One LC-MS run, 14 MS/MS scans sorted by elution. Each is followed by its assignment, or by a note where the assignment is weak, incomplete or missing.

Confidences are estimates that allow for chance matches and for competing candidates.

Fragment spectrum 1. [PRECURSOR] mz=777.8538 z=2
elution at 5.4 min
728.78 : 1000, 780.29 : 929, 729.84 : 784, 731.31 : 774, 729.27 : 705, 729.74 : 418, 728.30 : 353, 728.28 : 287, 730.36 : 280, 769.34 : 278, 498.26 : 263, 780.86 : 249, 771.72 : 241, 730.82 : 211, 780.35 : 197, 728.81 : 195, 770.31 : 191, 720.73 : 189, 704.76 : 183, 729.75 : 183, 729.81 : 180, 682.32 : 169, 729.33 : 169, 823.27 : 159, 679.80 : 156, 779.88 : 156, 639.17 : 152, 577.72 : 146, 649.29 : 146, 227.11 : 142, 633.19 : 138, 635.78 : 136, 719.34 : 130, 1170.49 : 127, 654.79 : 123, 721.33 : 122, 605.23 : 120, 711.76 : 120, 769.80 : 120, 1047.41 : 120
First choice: not identified
Precursor neutral mass: 1553.693 Da

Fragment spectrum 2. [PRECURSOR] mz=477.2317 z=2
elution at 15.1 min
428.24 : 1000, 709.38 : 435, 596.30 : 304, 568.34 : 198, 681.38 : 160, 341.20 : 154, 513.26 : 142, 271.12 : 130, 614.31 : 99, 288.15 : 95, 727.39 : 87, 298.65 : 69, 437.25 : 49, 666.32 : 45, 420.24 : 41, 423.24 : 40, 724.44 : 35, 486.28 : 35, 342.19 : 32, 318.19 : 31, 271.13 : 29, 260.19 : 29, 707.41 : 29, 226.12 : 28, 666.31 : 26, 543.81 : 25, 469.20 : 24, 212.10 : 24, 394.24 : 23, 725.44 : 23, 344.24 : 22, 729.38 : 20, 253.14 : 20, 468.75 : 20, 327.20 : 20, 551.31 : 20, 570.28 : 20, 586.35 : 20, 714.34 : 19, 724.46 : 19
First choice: MRPQT[Phospho]LK (90%)
Chemical formula: C37H69N12O13PS
Species: Homo sapiens
Precursor neutral mass: 952.449 Da
Peak annotations: 226.12 (PQ internal), 260.19 (y2), 271.12 (b2-NH3), 288.15 (b2), 298.65 (b5-H3PO4++), 428.24 (p-H3PO4++), 513.26 (b4), 568.34 (y5-H3PO4), 596.30 (b5-H3PO4), 666.32 (y5), 709.38 (b6-H3PO4), 724.44 (y6-H3PO4)

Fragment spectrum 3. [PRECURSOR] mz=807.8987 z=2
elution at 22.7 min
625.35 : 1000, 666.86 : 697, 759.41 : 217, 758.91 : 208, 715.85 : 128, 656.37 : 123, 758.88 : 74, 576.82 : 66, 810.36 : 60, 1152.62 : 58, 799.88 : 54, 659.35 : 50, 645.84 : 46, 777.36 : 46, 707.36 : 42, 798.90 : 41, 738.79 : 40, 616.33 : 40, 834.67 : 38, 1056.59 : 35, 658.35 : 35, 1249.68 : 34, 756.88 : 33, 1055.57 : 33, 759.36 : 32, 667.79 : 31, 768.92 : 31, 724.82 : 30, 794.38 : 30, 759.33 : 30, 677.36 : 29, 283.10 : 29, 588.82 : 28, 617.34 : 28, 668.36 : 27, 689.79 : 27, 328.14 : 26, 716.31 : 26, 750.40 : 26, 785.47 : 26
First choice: SPT[Phospho]PPPSSKPSSIPR (90%)
Chemical formula: C67H112N19O25P
Species: Homo sapiens
Precursor neutral mass: 1613.783 Da
Peak annotations: 576.82 (y11++), 616.33 (y12-H2O++), 625.35 (y12++), 656.37 (y6), 666.86 (y13-H3PO4++), 715.85 (y13++), 758.91 (p-H3PO4++), 759.41 (p-H3PO4++ 13C), 798.90 (p-H2O++), 1055.57 (y10), 1152.62 (y11), 1249.68 (y12)

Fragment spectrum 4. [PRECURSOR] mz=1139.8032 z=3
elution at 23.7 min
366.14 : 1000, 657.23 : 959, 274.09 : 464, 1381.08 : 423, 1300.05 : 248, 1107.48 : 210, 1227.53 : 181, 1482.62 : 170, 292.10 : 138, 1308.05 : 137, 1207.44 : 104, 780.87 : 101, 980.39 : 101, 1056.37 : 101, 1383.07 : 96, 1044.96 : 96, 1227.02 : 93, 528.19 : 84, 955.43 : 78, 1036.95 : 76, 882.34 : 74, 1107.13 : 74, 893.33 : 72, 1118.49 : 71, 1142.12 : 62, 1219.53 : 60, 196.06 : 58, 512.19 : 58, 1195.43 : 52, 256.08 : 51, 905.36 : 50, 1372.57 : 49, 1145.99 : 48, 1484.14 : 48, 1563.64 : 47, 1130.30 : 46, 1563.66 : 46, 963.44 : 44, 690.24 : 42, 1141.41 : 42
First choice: none found
Precursor neutral mass: 3416.388 Da

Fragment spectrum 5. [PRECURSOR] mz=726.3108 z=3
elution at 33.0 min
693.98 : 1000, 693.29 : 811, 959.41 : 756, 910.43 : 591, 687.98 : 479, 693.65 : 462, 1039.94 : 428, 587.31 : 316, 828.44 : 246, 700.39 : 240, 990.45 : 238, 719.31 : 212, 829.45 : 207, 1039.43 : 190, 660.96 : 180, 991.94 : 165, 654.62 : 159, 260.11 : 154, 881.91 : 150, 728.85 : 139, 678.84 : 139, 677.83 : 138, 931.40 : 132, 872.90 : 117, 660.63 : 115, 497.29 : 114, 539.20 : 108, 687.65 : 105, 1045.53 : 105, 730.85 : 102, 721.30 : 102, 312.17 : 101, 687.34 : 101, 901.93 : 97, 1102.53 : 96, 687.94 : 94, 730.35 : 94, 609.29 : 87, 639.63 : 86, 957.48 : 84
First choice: VC[Carbamidomethyl]GKHATMFGQGS[Phospho]Y[Phospho]FAKK (50%) or VC[Carbamidomethyl]GKHAT[Phospho]MFGQGS[Phospho]YFAKK (30%)
The site of the modification is ambiguous.
Precursor neutral mass: 2175.911 Da
Peak annotations, assuming the first: 260.11 (b2), 609.29 (b11++), 693.29 (y17+++), 693.65 (p-H3PO4+++), 693.98 (p-H3PO4+++ 13C), 719.31 (y5-NH3), 721.30 (b13++), 881.91 (y15-H3PO4++), 910.43 (y16-H3PO4++), 959.41 (y16++), 990.45 (y8-H3PO4), 1039.43 (y17++), 1039.94 (y17++ 13C)

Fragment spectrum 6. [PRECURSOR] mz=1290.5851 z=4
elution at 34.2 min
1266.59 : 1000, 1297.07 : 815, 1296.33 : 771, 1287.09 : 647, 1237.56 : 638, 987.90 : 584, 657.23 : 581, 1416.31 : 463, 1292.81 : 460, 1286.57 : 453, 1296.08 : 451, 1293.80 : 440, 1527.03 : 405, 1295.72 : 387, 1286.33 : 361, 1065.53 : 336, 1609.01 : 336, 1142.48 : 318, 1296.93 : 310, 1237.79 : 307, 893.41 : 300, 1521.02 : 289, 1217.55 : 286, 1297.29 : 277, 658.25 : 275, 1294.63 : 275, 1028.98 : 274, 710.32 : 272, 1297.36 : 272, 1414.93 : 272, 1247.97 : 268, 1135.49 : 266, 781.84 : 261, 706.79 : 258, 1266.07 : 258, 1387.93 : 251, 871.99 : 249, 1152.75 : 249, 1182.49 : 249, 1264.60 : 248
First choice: unidentified
Precursor neutral mass: 5158.311 Da

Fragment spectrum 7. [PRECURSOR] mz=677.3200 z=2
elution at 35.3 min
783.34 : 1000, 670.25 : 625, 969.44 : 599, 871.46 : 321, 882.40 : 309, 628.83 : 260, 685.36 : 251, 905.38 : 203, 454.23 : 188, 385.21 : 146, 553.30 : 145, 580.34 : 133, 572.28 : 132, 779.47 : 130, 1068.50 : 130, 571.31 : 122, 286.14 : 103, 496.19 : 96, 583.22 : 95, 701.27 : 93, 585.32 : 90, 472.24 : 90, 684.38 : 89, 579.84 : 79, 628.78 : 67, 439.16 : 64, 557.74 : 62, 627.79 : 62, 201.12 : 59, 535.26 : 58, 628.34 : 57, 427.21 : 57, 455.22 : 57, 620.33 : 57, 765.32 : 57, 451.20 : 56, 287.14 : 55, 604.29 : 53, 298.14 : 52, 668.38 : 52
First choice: ISAEAVGVDIS[Phospho]GR (70%)
Precursor neutral mass: 1352.625 Da
Peak annotations: 201.12 (b2), 385.21 (GVDI internal), 454.23 (b5-H2O), 472.24 (b5), 553.30 (b6-H2O), 571.31 (b6), 628.34 (b7), 685.36 (y7-H3PO4), 765.32 (y7-H2O), 783.34 (y7), 882.40 (y8)

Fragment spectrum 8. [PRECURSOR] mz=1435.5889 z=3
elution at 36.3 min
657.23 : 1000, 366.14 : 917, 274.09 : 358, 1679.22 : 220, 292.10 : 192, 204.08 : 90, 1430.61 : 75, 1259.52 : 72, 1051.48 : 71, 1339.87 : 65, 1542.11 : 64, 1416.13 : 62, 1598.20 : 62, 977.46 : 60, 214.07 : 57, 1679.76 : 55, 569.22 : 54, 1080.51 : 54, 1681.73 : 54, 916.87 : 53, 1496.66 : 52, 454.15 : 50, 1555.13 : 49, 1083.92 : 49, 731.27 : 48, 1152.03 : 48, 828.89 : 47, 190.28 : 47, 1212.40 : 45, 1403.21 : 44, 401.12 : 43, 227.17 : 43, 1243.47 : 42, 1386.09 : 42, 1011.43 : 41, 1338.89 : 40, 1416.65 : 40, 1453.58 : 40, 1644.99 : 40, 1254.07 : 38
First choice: not identified
Precursor neutral mass: 4303.745 Da

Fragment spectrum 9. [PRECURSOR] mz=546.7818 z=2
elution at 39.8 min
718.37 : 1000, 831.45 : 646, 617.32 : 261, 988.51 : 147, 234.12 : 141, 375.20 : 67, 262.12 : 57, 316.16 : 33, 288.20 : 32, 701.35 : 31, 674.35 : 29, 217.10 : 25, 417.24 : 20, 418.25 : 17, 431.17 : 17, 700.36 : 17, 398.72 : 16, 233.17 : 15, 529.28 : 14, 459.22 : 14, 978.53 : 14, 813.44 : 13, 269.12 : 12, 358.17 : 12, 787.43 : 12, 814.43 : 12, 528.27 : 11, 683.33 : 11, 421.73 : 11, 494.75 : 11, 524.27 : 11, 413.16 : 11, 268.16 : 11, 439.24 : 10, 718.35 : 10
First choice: NFITAEELR (98%)
Chemical formula: C48H77N13O16
Species: Homo sapiens
Precursor neutral mass: 1091.549 Da
Peak annotations: 234.12 (a2), 262.12 (b2), 288.20 (y2), 358.17 (b3-NH3), 375.20 (b3), 417.24 (y3), 459.22 (b4-NH3), 528.27 (y4-H2O), 529.28 (b5-H2O), 617.32 (y5), 700.36 (y6-H2O), 701.35 (y6-NH3), 718.37 (y6), 813.44 (y7-H2O), 814.43 (y7-NH3), 831.45 (y7), 978.53 (y8)

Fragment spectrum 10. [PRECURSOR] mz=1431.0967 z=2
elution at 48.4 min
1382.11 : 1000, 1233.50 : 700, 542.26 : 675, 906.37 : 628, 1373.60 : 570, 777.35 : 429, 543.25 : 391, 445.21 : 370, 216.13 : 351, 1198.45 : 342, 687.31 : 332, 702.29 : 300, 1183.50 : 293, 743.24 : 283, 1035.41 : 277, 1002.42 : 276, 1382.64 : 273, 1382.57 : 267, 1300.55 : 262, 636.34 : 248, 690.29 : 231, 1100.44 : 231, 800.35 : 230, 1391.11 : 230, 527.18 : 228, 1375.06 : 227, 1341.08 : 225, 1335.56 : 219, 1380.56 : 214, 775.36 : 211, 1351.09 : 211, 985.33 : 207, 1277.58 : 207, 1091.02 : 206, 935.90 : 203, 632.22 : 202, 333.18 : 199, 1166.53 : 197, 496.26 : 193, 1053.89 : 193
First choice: T[Phospho]SSGRSESNLSSVC[Carbamidomethyl]YIFESNNEGEK (35%) or TS[Phospho]SGRSESNLSSVC[Carbamidomethyl]YIFESNNEGEK (10%) or TSSGRSESNLS[Phospho]SVC[Carbamidomethyl]YIFESNNEGEK (10%) or TSS[Phospho]GRSESNLSSVC[Carbamidomethyl]YIFESNNEGEK (10%)
The site of the modification is ambiguous.
Precursor neutral mass: 2860.179 Da
Peak annotations, assuming the first: 333.18 (y3), 687.31 (b7-H3PO4), 690.29 (y6), 777.35 (y7), 906.37 (y8), 1166.53 (y10), 1382.11 (p-H3PO4++)

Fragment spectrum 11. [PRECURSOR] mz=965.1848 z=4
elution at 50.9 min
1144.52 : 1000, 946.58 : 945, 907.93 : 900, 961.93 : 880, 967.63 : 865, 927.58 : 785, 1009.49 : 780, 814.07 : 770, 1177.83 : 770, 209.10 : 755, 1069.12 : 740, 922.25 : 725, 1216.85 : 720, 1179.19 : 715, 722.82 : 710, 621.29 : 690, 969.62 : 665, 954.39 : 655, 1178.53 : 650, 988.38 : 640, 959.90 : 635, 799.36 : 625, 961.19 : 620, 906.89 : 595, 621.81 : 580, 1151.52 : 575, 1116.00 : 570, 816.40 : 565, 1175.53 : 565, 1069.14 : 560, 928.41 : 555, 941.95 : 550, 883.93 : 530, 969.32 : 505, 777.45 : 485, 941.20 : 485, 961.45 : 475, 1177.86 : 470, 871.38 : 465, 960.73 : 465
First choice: TVKPVENKDDDDSIADFLNSDEEEDRVS[Phospho]LQNLK (25%) or TVKPVENKDDDDSIADFLNS[Phospho]DEEEDRVSLQNLK (15%)
The site of the modification is ambiguous.
Precursor neutral mass: 3856.710 Da
Peak annotations, assuming the first: 871.38 (y14++), 928.41 (y15++), 1009.49 (y17-H3PO4++), 1116.00 (y18++), 1151.52 (y19++)

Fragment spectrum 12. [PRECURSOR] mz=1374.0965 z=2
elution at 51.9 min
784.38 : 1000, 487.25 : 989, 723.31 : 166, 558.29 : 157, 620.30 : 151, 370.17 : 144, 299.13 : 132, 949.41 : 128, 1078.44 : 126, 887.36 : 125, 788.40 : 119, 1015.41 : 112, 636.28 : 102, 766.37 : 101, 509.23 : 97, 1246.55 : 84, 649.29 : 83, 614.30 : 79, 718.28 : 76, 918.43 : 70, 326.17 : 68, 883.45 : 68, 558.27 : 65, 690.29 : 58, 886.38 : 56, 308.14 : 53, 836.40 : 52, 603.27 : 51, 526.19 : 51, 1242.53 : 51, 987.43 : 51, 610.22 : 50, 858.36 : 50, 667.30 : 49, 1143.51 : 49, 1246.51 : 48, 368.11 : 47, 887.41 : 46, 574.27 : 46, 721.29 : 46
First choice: FQSC[Carbamidomethyl]LSPEEPAPES[Phospho]PQVPEAPGGSAV (90%)
Chemical formula: C115H176N29O45PS
Species: Homo sapiens
Precursor neutral mass: 2746.178 Da
Peak annotations: 299.13 (PGGS internal), 326.17 (VPE internal), 370.17 (PGGSA internal), 487.25 (y6), 509.23 (PEAPGG internal), 558.29 (y7), 636.28 (b5), 718.28 (PES[Phospho]PQV internal), 723.31 (b6), 766.37 (y9-H2O), 784.38 (y9), 883.45 (y10), 949.41 (b8), 1078.44 (b9), 1246.55 (b11)

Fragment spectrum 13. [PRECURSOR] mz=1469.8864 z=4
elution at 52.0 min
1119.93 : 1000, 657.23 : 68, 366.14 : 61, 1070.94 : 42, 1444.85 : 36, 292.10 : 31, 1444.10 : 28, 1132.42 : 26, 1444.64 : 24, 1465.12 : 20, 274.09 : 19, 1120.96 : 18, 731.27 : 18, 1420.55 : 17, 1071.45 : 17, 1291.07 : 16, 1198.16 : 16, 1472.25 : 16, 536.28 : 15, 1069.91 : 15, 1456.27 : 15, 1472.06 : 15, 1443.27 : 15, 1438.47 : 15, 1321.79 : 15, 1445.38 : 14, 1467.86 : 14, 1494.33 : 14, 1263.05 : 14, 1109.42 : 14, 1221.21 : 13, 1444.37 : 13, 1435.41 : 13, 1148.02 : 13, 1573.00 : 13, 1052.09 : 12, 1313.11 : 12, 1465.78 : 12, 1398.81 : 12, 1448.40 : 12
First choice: unknown
Precursor neutral mass: 5875.516 Da

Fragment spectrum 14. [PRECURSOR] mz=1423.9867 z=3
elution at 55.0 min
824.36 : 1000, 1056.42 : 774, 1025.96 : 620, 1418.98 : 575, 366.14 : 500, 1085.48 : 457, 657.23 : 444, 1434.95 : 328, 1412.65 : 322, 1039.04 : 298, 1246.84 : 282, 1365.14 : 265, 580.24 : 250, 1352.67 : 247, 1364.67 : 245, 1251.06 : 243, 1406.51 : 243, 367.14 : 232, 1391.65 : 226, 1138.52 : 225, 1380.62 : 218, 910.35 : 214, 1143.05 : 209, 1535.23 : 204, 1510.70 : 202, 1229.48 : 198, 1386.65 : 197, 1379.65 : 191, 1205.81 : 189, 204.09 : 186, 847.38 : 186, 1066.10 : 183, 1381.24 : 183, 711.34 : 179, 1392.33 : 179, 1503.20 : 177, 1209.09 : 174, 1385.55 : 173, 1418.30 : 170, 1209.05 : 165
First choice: unknown
Precursor neutral mass: 4268.938 Da

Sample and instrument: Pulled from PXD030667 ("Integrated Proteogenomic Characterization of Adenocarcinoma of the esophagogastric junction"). Derived from Homo sapiens. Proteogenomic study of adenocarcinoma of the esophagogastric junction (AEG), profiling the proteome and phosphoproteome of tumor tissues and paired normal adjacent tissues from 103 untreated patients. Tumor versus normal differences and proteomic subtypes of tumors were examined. The digestion used trypsin. Spectra were acquired on autoflex.